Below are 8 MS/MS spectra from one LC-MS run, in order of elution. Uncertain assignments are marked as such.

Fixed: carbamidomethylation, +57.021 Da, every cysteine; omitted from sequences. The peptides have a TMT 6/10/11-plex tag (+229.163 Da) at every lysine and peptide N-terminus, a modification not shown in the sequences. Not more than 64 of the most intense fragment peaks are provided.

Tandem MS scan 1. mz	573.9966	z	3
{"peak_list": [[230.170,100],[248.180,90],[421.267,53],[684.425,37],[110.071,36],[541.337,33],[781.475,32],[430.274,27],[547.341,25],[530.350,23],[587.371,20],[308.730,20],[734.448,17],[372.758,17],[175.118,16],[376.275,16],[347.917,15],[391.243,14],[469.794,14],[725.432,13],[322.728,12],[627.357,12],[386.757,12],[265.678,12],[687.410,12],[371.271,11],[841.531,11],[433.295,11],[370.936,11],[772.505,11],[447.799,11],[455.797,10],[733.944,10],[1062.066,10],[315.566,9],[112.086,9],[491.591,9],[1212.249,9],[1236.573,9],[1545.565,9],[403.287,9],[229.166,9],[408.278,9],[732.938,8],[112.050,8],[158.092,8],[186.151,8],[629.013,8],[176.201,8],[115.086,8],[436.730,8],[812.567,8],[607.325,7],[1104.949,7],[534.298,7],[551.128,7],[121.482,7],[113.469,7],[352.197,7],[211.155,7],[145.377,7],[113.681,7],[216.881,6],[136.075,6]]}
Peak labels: 230.170: intact tag | 421.267: b4-H3PO4++ | 684.425: y5 | 541.337: parent-H3PO4+++ | 781.475: y6 | 530.350: y3 | 587.371: y4 | 376.275: y1 | 391.243: y6++ | 469.794: b5-H3PO4++ | 322.728: b2++ | 386.757: b3++ | 265.678: y3++ | 841.531: b4-H3PO4 | 433.295: y2 | 772.505: b3
Suggested sequence: GKQS[Phospho]PPGPGK
Confidence in the match: confident
PTMs: phosphorylation on S4
Backbone bonds with an ion: 8 of 9

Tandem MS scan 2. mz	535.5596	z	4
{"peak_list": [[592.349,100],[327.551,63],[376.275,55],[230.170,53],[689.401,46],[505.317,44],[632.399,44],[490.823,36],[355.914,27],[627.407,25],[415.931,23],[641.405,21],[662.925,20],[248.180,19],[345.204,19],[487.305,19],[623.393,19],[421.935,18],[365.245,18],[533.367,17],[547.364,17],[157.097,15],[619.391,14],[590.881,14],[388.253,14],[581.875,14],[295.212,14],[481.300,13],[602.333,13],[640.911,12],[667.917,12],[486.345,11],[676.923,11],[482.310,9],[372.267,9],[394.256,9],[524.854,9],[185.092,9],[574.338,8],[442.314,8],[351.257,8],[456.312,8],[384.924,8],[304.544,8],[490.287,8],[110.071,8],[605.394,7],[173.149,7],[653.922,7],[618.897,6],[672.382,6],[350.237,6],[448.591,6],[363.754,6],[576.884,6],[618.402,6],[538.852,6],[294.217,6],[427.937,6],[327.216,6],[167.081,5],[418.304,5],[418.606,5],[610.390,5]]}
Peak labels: 592.349: y3 | 376.275: y1 | 230.170: intact tag | 689.401: y4 | 505.317: y2 | 490.823: b5-H3PO4++ | 641.405: b8-H3PO4++ | 345.204: y4++ | 487.305: y2-H2O | 547.364: b6-H3PO4++ | 157.097: internal-PS-CO | 590.881: b7-H3PO4++ | 676.923: b9-H3PO4++ | 372.267: b2++ | 185.092: internal-PS | 574.338: y3-H2O | 456.312: b4++ | 304.544: b4+++ | 672.382: y4-NH3 | 363.754: b2-NH3++ | 294.217: b1++ | 167.081: internal-PS-H2O
Suggested sequence: KRPAS[Phospho]LSTAPSEK
Confidence in the match: confident
PTMs: phosphorylation on S5
Backbone bonds with an ion: 7 of 12

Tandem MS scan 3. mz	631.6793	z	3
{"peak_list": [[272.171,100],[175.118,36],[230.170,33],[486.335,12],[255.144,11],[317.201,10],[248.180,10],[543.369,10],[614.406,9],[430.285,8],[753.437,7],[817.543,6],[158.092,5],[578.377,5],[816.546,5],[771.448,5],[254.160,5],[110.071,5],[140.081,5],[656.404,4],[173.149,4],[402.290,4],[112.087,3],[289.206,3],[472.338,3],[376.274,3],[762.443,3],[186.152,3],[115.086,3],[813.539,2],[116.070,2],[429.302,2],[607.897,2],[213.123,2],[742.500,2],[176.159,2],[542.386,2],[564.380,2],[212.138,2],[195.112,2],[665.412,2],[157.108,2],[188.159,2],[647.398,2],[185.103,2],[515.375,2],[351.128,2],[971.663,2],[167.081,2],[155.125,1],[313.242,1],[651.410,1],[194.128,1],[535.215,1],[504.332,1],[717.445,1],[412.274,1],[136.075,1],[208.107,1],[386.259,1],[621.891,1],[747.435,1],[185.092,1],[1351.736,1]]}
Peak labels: 272.171: y2 | 175.118: y1 | 230.170: intact tag | 486.335: b5++ | 255.144: y2-NH3 | 317.201: b1 | 543.369: b3 | 614.406: b4 | 430.285: b2 | 158.092: y1-NH3 | 578.377: b7++ | 254.160: y2-H2O | 656.404: b9-H3PO4++ | 402.290: a2 | 112.087: Imm-R-NH3 | 289.206: a1 | 762.443: b11-H3PO4++ | 429.302: internal-AK | 542.386: internal-LAK | 157.108: y1-H2O | 515.375: a3 | 971.663: b5 | 167.081: internal-PS-H2O | 412.274: b2-H2O | 621.891: b8++ | 185.092: internal-PS
Suggested sequence: SILAKPSSS[Phospho]PDPR
Confidence in the match: fairly confident
Close rivals: SILAKPSS[Phospho]SPDPR, doubtful
Same sequence; the site is what is uncertain.
PTMs: phosphorylation on S9
Backbone bonds with an ion: 9 of 12

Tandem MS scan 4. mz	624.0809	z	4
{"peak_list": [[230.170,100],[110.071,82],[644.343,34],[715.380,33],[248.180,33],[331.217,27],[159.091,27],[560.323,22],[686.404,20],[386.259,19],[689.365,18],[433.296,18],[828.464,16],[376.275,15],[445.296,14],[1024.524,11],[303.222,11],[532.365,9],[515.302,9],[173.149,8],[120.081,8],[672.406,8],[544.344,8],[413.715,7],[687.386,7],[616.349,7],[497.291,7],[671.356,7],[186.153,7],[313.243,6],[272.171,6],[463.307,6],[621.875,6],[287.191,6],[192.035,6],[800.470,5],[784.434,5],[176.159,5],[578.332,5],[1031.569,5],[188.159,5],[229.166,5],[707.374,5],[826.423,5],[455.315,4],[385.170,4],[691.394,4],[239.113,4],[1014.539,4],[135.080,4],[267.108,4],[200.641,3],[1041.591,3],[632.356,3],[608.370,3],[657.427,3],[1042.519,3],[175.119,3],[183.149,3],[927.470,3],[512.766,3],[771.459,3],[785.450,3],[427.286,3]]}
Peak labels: 230.170: intact tag | 110.071: Imm-H | 644.343: b4 | 715.380: b5 | 331.217: b1 | 159.091: Imm-W | 560.323: y3-H3PO4 | 686.404: b8++ | 689.365: y4-H3PO4 | 828.464: b6 | 376.275: y1 | 445.296: y2-H3PO4 | 1024.524: y7-H3PO4 | 303.222: a1 | 515.302: b3 | 544.344: internal-WK | 413.715: y5-H3PO4++ | 687.386: a5 | 616.349: a4 | 497.291: b3-H2O | 800.470: a6 | 784.434: y9-H3PO4++ | 826.423: y5-H3PO4 | 455.315: internal-KP | 385.170: y4-H2O++ | 691.394: y8-H3PO4++ | 239.113: internal-TH | 1014.539: b7 | 267.108: internal-HE | 657.427: internal-LWK | 927.470: y6-H3PO4 | 512.766: y7-H3PO4++ | 785.450: b10++
Suggested sequence: TPSEALWKPTHEDS[Phospho]K
Confidence in the match: fairly confident
Close rivals: TPSEALWKPT[Phospho]HEDSK, doubtful
Same sequence; the site is what is uncertain.
PTMs: phosphorylation on S14
Backbone bonds with an ion: 9 of 14

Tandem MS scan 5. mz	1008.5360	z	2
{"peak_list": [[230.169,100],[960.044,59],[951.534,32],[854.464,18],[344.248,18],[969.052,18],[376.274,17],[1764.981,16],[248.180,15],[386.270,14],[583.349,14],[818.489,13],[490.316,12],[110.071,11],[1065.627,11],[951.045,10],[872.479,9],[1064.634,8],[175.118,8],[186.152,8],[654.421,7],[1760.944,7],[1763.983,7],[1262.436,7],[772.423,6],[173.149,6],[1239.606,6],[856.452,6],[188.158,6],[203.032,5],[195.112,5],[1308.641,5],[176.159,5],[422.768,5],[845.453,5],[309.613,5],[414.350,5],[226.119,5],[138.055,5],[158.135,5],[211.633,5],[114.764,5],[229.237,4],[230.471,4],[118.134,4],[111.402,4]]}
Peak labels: 230.169: intact tag | 854.464: b6-H3PO4 | 376.274: y1 | 386.270: b1 | 583.349: b3-H3PO4 | 818.489: y6 | 490.316: y2 | 1064.634: y8
Suggested sequence: RQS[Phospho]VGDFVSGALNK
Confidence in the match: fairly confident
PTMs: phosphorylation on S3
Backbone bonds with an ion: 5 of 13

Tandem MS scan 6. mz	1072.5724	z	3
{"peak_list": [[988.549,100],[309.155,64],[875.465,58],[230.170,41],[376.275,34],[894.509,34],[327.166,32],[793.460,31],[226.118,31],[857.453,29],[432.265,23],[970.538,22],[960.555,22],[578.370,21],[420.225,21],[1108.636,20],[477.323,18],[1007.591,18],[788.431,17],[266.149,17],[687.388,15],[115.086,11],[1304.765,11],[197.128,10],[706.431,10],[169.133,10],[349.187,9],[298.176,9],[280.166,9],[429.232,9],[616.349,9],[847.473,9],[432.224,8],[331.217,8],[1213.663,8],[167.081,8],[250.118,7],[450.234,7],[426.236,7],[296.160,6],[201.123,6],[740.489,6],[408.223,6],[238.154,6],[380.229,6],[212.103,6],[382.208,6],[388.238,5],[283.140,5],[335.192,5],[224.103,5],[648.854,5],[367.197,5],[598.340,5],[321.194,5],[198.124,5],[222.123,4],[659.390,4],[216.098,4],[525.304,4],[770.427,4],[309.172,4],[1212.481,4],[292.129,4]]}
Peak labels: 988.549: b8 | 875.465: b7 | 230.170: intact tag | 376.275: y1 | 894.509: y6 | 793.460: y5 | 226.118: internal-PQ | 857.453: b7-H2O | 432.265: b2 | 970.538: b8-H2O | 960.555: a8 | 578.370: y3 | 1108.636: y8 | 477.323: y2 | 1007.591: y7 | 788.431: b6 | 687.388: b5 | 1304.765: y10 | 197.128: internal-PV | 706.431: y4 | 169.133: internal-PV-CO | 298.176: internal-SLP | 280.166: internal-SLP-H2O | 616.349: b4 | 847.473: a7 | 331.217: b1 | 1213.663: b10 | 426.236: internal-SLPQ | 201.123: internal-SL | 598.340: b4-H2O | 198.124: internal-PQ-CO | 659.390: a5 | 216.098: internal-SQ | 770.427: b6-H2O
Suggested sequence: TTPSATSLPQT[Phospho]VVMTSPVTLTSQTTK
Confidence in the match: leaning
Close rivals: TTPSATSLPQTVVMTS[Phospho]PVTLTSQTTK, doubtful
Same sequence; the site is what is uncertain.

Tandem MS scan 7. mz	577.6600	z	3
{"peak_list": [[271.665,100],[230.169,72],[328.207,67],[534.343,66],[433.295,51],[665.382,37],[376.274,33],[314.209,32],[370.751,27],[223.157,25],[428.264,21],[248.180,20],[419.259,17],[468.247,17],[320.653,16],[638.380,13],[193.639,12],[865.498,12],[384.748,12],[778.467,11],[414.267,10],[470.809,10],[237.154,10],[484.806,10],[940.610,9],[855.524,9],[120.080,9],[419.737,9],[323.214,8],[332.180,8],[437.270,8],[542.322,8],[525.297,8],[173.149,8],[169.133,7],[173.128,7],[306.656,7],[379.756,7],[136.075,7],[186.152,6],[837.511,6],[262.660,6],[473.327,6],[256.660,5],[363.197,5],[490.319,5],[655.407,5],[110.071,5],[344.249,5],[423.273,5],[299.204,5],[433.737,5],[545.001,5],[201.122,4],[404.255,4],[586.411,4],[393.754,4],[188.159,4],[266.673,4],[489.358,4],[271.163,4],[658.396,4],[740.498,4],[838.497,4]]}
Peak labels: 271.665: b3-H3PO4++ | 230.169: intact tag | 328.207: b4-H3PO4++ | 534.343: y3 | 433.295: y2 | 665.382: y4 | 376.274: y1 | 428.264: b6-H3PO4++ | 468.247: b6-H2O++ | 320.653: b3++ | 193.639: b1++ | 865.498: y6 | 384.748: b5-H3PO4++ | 778.467: y5 | 237.154: b2++ | 484.806: b7-H3PO4++ | 855.524: b6-H3PO4 | 542.322: b3-H3PO4 | 173.128: internal-LS-CO | 655.407: b4-H3PO4 | 433.737: b5++ | 545.001: parent-H3PO4+++ | 201.122: internal-LS
Suggested sequence: RSS[Phospho]LLSLMTGK
Confidence in the match: fairly confident
PTMs: phosphorylation on S3
Backbone bonds with an ion: 9 of 10

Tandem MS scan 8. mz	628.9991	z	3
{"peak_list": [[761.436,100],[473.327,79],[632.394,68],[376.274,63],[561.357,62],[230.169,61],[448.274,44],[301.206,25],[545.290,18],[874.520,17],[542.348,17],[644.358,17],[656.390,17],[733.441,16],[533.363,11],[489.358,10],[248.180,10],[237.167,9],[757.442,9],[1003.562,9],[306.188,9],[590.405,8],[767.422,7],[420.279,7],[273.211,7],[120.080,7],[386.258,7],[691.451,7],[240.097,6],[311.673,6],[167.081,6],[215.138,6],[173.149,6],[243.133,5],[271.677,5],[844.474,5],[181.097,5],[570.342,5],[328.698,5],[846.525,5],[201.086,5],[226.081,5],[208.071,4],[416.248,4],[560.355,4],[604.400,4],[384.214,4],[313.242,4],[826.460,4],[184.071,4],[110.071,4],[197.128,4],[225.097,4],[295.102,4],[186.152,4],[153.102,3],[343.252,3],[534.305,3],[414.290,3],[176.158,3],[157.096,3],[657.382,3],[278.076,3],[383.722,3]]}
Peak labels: 761.436: b5 | 473.327: y2 | 632.394: b4 | 376.274: y1 | 561.357: b3 | 230.169: intact tag | 448.274: b2 | 301.206: b1 | 874.520: b6 | 542.348: y3-H3PO4 | 656.390: y4-H3PO4 | 733.441: a5 | 533.363: a3 | 237.167: y2++ | 1003.562: b7 | 420.279: a2 | 273.211: a1 | 120.080: Imm-F | 215.138: internal-EL-CO | 243.133: internal-EL | 271.677: y3-H3PO4++ | 328.698: y4-H3PO4++ | 846.525: a6 | 201.086: internal-AE | 604.400: a4
Suggested sequence: AFLAELEQNS[Phospho]PK
Confidence in the match: confident
PTMs: phosphorylation on S10
Backbone bonds with an ion: 9 of 11

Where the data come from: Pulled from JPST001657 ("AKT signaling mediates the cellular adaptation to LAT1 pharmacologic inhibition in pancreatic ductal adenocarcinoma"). Organism of origin: Homo sapiens. Digestion was done with trypsin. The mass spectrometer was Q Exactive.